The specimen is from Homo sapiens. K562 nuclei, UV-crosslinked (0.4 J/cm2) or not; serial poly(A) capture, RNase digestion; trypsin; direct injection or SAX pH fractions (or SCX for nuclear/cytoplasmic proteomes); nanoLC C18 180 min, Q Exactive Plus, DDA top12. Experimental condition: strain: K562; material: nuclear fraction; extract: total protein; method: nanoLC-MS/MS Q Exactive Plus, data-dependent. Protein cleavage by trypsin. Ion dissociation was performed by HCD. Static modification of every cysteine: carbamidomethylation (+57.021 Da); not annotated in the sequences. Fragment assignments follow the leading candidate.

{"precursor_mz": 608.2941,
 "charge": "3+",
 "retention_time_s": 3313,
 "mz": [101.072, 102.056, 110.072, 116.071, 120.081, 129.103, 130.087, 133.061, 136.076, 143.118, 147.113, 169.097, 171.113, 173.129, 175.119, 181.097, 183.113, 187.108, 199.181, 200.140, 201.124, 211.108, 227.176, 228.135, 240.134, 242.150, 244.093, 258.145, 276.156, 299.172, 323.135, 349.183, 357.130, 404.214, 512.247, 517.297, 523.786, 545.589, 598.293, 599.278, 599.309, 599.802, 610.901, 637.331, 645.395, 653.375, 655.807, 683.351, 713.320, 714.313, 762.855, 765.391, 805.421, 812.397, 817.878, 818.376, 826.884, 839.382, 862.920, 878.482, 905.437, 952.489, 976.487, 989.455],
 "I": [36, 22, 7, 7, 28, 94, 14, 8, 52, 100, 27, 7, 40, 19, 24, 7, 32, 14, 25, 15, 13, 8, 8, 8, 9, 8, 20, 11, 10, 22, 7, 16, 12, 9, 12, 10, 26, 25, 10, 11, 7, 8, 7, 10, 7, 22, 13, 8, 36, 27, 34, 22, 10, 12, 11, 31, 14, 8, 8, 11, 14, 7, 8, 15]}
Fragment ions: imm. Q (101.072), imm. E (102.056), imm. F (120.081), y1-H2O (129.103), y1-NH3 (130.087), a2 (143.118), y1 (147.113), b2 (171.113), y2-H2O (258.145), y2 (276.156), b3 (299.172), y3 (404.214), y4 (517.297), y9++ (598.293), y5 (645.395), y10++ (655.807), y11++ (713.320), y12++ (762.855), y6 (805.421), y13-H2O++ (817.878), y13-NH3++ (818.376), y13++ (826.884), y7 (952.489)
Proposed sequence: AVQVDDDQFCKIQEK, probability 99%
Neutral mass: 1821.860 Da; Residues the ladder does not order: A1-V2, D7-Q8